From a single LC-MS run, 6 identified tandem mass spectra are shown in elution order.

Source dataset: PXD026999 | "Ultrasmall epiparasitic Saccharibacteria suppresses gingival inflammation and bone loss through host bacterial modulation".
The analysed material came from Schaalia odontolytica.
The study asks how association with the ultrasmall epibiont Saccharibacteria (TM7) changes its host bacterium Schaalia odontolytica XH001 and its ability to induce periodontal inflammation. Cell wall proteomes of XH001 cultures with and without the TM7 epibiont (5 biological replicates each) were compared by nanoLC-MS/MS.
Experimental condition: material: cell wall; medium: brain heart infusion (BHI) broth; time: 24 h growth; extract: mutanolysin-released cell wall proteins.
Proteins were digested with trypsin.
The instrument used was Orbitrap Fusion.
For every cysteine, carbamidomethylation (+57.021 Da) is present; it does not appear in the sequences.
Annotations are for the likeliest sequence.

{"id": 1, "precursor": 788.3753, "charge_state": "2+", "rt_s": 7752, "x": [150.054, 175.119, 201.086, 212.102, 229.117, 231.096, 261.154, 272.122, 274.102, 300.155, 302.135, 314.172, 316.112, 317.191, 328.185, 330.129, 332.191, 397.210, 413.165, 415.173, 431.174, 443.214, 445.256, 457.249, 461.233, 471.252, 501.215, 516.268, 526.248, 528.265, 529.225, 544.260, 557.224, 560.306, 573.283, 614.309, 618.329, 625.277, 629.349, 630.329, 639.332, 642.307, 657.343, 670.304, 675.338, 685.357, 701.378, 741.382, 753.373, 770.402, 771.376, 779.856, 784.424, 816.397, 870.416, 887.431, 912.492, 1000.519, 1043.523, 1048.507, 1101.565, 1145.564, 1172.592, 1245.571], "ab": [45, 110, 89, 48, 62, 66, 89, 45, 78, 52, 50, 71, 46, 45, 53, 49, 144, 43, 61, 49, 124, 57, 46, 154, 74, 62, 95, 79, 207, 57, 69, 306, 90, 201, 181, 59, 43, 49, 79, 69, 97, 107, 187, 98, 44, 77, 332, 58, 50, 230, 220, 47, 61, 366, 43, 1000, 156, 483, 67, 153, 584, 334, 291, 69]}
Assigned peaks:
175.119 → y1 +R
317.191 → y3 +AA
445.256 → y4 +Q
630.329 → y6 +NA
701.378 → y7 +A
816.397 → y8 +D
887.431 → y9 +A
1000.519 → y10 +I
1101.565 → y11 +T
1172.592 → y12 +A
274.102 → b3 +SDA
870.416 → y9-NH3
557.224 → b6-H2O
670.304 → b7-H2O
201.086 → int AE
272.122 → int AEA
300.155 → int IAD
302.135 → int EAT
316.112 → int DAE
Proposed sequence: SDAEATIADANAQAAR isolated at M+1
Estimated confidence: high, 99%
Share of listed intensity explained: 46%

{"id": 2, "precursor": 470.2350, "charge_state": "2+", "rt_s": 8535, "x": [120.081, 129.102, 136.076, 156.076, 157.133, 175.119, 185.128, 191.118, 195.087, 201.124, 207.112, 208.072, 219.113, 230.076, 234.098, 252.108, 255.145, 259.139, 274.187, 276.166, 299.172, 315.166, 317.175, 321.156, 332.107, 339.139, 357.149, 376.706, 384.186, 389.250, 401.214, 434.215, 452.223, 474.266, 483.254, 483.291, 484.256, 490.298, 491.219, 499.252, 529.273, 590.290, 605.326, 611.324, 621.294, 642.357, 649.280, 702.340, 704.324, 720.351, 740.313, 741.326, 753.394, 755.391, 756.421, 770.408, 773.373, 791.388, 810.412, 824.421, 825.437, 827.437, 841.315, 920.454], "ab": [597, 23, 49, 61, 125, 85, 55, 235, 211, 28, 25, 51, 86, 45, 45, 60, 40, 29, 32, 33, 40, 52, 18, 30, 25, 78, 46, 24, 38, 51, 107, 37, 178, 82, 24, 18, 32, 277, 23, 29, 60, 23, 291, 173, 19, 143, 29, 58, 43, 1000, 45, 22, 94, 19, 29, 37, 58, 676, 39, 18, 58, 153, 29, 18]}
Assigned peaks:
175.119 → y1 +R
276.166 → y2 +T
389.250 → y3 +I
490.298 → y4 +T
605.326 → y5 +D
720.351 → y6 +D
791.388 → y7 +A
219.113 → b2 +FA
259.139 → y2-NH3
702.340 → y6-H2O
773.373 → y7-H2O
191.118 → a2
332.107 → int DDT
120.081 → imm. F
Proposed sequence: FADDTITR isolated at M+1
Estimated confidence: high, 99%
Share of listed intensity explained: 56%

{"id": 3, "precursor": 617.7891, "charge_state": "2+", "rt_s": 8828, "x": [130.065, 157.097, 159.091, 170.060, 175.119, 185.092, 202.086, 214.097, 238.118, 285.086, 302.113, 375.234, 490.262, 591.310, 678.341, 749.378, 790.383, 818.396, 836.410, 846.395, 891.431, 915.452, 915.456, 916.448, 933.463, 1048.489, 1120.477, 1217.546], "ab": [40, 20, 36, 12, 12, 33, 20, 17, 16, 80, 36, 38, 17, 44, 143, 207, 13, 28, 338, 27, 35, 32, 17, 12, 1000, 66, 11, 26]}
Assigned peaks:
175.119 → y1 +R
375.234 → y3 +SL
490.262 → y4 +D
591.310 → y5 +T
678.341 → y6 +S
749.378 → y7 +A
836.410 → y8 +S
933.463 → y9 +P
1048.489 → y10 +D
302.113 → b2 +WD
818.396 → y8-H2O
915.452 → y9-H2O
157.097 → int PS-CO
185.092 → int PS
159.091 → imm. W
916.448 → y9-H2O 13C
Proposed sequence: WDPSASTDSLR
Estimated confidence: high, 99%
Share of listed intensity explained: 87%

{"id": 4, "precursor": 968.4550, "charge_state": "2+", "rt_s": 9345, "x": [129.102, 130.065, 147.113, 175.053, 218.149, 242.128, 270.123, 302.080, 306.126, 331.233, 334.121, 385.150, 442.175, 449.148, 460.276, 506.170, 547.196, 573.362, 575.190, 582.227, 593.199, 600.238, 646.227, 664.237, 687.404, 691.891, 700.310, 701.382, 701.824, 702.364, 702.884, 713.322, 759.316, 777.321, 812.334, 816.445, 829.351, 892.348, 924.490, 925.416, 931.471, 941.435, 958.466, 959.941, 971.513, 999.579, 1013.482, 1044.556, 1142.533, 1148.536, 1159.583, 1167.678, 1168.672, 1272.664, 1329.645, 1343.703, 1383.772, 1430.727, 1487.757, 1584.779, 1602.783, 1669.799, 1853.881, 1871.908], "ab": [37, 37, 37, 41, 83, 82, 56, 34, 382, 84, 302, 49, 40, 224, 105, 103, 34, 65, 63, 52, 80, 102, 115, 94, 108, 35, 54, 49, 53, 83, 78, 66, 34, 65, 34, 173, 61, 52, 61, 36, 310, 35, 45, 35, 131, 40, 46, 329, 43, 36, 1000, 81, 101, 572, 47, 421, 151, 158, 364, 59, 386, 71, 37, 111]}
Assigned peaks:
147.113 → y1 +K
218.149 → y2 +A
331.233 → y3 +I
460.276 → y4 +E
573.362 → y5 +L
687.404 → y6 +N
816.445 → y7 +E
931.471 → y8 +D
1044.556 → y9 +L
1159.583 → y10 +D
1272.664 → y11 +I
1343.703 → y12 +A
1430.727 → y13 +S
1487.757 → y14 +G
1602.783 → y15 +D
334.121 → b2 +M(ox)W
449.148 → b3 +D
506.170 → b4 +G
593.199 → b5 +S
664.237 → b6 +A
777.321 → b7 +I
892.348 → b8 +D
129.102 → y1-H2O
1584.779 → y15-H2O
270.123 → b2-CH4SO
385.150 → b3-CH4SO
442.175 → b4-CH4SO
575.190 → b5-H2O
600.238 → b6-CH4SO
646.227 → b6-H2O
713.322 → b7-CH4SO
759.316 → b7-H2O
941.435 → b9-CH4SO
306.126 → a2
959.941 → parent-NH3 2+
Proposed sequence: M(ox)WDGSAIDLDENLEIAK
Estimated confidence: fairly high, 95%
Share of listed intensity explained: 78%

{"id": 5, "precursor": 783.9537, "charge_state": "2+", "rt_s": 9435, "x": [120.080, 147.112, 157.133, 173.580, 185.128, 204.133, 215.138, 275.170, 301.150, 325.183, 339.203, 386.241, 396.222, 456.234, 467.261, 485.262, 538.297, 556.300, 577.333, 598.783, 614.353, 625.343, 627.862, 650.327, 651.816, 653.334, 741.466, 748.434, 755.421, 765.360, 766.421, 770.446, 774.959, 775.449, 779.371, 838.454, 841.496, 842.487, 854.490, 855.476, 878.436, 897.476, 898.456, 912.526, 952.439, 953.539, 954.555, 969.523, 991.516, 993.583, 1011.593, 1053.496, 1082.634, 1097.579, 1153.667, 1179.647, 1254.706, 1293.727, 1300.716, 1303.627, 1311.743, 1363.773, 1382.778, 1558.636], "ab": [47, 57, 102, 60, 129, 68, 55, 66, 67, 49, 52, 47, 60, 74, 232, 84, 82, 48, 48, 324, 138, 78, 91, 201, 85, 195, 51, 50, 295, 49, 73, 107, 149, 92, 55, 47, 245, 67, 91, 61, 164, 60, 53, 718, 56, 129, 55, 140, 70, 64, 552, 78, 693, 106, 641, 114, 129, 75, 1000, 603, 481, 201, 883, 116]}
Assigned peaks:
147.112 → y1 +K
204.133 → y2 +G
275.170 → y3 +A
614.353 → y6 +PEL
770.446 → y7 +R
841.496 → y8 +A
912.526 → y9 +A
1011.593 → y10 +V
1082.634 → y11 +A
1153.667 → y12 +A
577.333 → y12 2+
1254.706 → y13 +T
627.862 → y13 2+
1311.743 → y14 +G
1382.778 → y15 +A
748.434 → y16 2+ +L
185.128 → b2 +AL
556.300 → b7
953.539 → b11
1179.647 → b13 +PE
1363.773 → b15 +LA
993.583 → y10-H2O
1293.727 → y14-H2O
396.222 → b5-H2O
467.261 → b6-H2O
538.297 → b7-H2O
157.133 → a2
774.959 → parent-H2O 2+
775.449 → parent-NH3 2+
301.150 → int AGTA
Proposed sequence: ALAGTAAVAARPELAGK
Estimated confidence: high, 99%
Share of listed intensity explained: 58%

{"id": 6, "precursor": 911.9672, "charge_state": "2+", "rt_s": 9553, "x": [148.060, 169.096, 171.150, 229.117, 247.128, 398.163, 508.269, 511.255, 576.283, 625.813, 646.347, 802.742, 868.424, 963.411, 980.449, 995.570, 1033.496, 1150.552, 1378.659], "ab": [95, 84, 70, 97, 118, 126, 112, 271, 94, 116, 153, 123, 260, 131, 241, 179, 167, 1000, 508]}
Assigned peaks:
148.060 → y1 +E
247.128 → y2 +V
398.163 → b4
511.255 → b5 +L
980.449 → b9
1150.552 → b11 +LG
1378.659 → b13 +VE
229.117 → y2-H2O
963.411 → b9-NH3
169.096 → int PA
Proposed sequence: NPADLPWGELGVEVVVE
Estimated confidence: fairly high, 90%
Share of listed intensity explained: 68%